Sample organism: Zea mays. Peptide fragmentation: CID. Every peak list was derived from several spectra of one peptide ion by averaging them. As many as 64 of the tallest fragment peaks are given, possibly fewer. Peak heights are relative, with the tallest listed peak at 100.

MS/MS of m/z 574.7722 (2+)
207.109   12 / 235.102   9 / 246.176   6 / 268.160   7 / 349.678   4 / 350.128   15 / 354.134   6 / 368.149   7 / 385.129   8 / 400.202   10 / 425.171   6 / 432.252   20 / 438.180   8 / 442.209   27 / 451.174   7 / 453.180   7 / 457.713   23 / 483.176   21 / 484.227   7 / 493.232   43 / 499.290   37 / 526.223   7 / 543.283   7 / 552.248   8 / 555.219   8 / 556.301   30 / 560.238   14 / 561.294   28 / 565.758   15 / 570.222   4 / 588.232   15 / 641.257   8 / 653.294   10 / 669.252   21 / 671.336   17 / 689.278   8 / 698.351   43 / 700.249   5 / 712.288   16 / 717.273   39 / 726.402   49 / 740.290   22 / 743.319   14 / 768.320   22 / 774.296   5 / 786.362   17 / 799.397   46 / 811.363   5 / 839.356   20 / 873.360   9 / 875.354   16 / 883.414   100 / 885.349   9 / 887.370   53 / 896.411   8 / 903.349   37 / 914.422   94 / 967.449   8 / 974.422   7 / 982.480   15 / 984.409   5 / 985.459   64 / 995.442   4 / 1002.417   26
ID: YADTHEWVK - high
Explained intensity: 56%
Ion assignments:
207.109   12 a_2 / 235.102   9 b_2 / 246.176   6 y_2 / 268.160   7 none / 349.678   4 y_5++ / 350.128   15 b_3 / 354.134   6 int(DTH) / 368.149   7 int(THE) / 385.129   8 none / 400.202   10 y_6++ / 425.171   6 int(ADTH) / 432.252   20 y_3 / 438.180   8 none / 442.209   27 none / 451.174   7 b_4 / 453.180   7 int(HEW) / 457.713   23 y_7++ / 483.176   21 int(DTHE) / 484.227   7 y_8-H2O++ / 493.232   43 y_8++ / 499.290   37 none / 526.223   7 none / 543.283   7 y_4-H2O / 552.248   8 int(HEWV) / 555.219   8 none / 556.301   30 none / 560.238   14 a_5 / 561.294   28 y_4 / 565.758   15 prec-H2O++ / 570.222   4 b_5-H2O / 588.232   15 b_5 / 641.257   8 none / 653.294   10 none / 669.252   21 none / 671.336   17 none / 689.278   8 a_6 / 698.351   43 y_5 / 700.249   5 none / 712.288   16 none / 717.273   39 b_6 / 726.402   49 none / 740.290   22 none / 743.319   14 none / 768.320   22 none / 774.296   5 none / 786.362   17 none / 799.397   46 y_6 / 811.363   5 none / 839.356   20 none / 873.360   9 none / 875.354   16 a_7 / 883.414   100 none / 885.349   9 none / 887.370   53 none / 896.411   8 y_7-H2O / 903.349   37 b_7 / 914.422   94 y_7 / 967.449   8 y_8-H2O / 974.422   7 a_8 / 982.480   15 none / 984.409   5 b_8-H2O / 985.459   64 y_8 / 995.442   4 none / 1002.417   26 b_8